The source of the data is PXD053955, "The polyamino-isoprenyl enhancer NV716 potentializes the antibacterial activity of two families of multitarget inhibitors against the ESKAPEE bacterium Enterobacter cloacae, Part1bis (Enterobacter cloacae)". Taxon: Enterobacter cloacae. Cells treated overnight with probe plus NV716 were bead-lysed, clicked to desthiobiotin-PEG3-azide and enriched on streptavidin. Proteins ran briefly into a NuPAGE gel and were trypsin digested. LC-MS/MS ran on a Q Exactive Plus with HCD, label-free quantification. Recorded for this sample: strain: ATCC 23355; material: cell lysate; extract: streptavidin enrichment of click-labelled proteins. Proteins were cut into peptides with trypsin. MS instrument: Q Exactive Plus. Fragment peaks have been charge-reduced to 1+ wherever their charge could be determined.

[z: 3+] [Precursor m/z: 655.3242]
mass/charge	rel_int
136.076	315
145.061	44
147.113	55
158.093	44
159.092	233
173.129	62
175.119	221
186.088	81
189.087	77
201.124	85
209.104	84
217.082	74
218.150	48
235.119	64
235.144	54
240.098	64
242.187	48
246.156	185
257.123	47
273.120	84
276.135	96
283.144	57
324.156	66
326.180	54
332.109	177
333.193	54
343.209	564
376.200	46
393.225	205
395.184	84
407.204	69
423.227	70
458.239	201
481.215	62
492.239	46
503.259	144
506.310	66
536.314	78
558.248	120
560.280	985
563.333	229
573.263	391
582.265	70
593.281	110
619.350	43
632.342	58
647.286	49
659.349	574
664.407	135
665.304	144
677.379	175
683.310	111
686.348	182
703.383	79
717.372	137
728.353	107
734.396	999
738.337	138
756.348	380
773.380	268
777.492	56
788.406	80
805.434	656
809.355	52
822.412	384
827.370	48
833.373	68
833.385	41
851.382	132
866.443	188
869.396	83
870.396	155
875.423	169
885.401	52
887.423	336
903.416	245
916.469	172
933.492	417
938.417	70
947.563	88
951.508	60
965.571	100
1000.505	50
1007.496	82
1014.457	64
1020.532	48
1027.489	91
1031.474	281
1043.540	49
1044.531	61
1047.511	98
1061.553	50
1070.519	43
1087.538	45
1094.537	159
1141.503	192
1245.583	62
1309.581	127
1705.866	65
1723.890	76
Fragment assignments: immonium Y 136.076, y1-NH3 158.093, immonium W 159.092, y1 175.119, internal-HA 209.104, internal-PH 235.119, y2 246.156, internal-QQ 257.123, internal-FQ 276.135, y3-NH3 376.200, y3 393.225, internal-HAW 395.184, b4 407.204, internal-PHAW 492.239, y4 506.310, internal-HAWY 558.248, y5 563.333, b5 593.281, y6 677.379, y12²⁺ 686.348, y7-NH3 717.372, a6 728.353, y7 734.396, b6-H2O 738.337, b6 756.348, y8-NH3 788.406, y8 805.434, a7 875.423, b7-H2O 885.401, b7 903.416, y9-NH3 916.469, y9 933.492, b8-NH3 1014.457, b8 1031.474, y10-NH3 1044.531, y10 1061.553
Ranking:
#1 TPHAWYFQQAGNGIFAR: 99%
Modifications: none
Precursor error: +0.9 ppm
Intensity explained: 45%
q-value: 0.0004
Neutral mass: 1962.951 Da